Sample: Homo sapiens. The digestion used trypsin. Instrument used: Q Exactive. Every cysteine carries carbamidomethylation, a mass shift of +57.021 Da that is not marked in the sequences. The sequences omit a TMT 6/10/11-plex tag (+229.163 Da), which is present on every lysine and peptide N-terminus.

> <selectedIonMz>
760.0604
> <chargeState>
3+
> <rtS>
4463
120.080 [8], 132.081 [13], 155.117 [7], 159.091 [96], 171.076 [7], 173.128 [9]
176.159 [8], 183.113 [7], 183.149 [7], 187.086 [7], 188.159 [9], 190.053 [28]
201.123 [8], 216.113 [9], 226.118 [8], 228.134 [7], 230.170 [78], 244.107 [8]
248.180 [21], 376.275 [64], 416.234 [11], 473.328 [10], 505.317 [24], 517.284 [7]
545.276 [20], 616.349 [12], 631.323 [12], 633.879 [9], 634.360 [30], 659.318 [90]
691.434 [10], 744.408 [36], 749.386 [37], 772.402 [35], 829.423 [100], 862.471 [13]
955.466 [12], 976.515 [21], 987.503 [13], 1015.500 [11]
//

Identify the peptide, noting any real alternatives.
GEENIGWSTVNLDEEK
Confidence in the match: 0.99

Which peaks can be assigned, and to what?
| m/z | ion |
|---|---|
| 159.091 | Imm-W |
| 173.128 | internal TV-CO |
| 183.113 | internal TV-H2O |
| 201.123 | internal TV |
| 216.113 | internal GW-CO |
| 228.134 | internal NI |
| 230.170 | tag ion |
| 244.107 | internal GW |
| 376.275 | y1 |
| 416.234 | b2 |
| 505.317 | y2 |
| 517.284 | a3 |
| 545.276 | b3 |
| 616.349 | y3-H2O |
| 631.323 | a4 |
| 634.360 | y3 |
| 659.318 | b4 |
| 744.408 | a5 |
| 749.386 | y4 |
| 772.402 | b5 |
| 829.423 | b6 |
| 862.471 | y5 |
| 976.515 | y6 |
| 987.503 | a7 |
| 1015.500 | b7 |

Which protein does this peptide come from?
U4/U6.U5 tri-snRNP-associated protein 1 (SART1, O43290), residues 600 to 615.

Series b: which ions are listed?
b2, b3, b4, b5, b6 and b7.

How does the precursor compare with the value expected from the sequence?
Calc. m/z 760.0583, error +2.8 ppm.

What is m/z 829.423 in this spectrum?
The m/z 829.423 peak is b6, meaning the first 6 residues (GEENIG), charge 1+.